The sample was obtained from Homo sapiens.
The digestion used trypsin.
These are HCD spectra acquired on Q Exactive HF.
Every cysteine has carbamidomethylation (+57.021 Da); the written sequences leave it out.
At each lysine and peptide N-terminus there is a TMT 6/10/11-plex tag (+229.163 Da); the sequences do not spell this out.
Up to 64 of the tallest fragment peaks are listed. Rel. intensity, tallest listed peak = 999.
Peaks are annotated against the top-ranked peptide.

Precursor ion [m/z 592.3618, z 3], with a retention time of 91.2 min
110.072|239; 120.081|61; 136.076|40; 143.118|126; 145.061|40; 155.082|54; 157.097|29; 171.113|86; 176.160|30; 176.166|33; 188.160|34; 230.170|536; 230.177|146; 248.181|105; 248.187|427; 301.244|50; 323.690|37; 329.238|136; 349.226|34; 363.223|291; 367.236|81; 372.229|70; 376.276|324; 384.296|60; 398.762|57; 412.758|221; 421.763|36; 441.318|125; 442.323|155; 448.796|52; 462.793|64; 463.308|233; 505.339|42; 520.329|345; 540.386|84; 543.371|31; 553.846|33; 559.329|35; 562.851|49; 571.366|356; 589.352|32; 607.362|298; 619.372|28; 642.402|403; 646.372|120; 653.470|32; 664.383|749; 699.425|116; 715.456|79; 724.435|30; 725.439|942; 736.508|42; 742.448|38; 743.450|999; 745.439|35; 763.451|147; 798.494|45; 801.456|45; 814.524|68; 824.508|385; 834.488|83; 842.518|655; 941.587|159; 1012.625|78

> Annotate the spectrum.
743.450 → b5
725.439 → b5-H2O
664.383 → y5
842.518 → b6
230.170 → intact tag
642.402 → b4
824.508 → b6-H2O
571.366 → b3
520.329 → y3
376.276 → y1
607.362 → y4
463.308 → y2
941.587 → b7
442.323 → b2
763.451 → y6
329.238 → b1
143.118 → VA-CO internal
646.372 → y5-H2O
171.113 → VA internal
834.488 → y7
715.456 → a5
1012.625 → b8
814.524 → a6
301.244 → a1
145.061 → GS internal
323.690 → y5-H2O++
745.439 → y6-H2O
589.352 → y4-H2O
543.371 → a3
157.097 → VG internal

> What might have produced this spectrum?
VLQ[+0.9840]ATVVAVGSGSK
Reliability: 99%

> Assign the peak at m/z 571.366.
The m/z 571.366 peak is b3, meaning the first 3 residues (VLQ), charge 1+.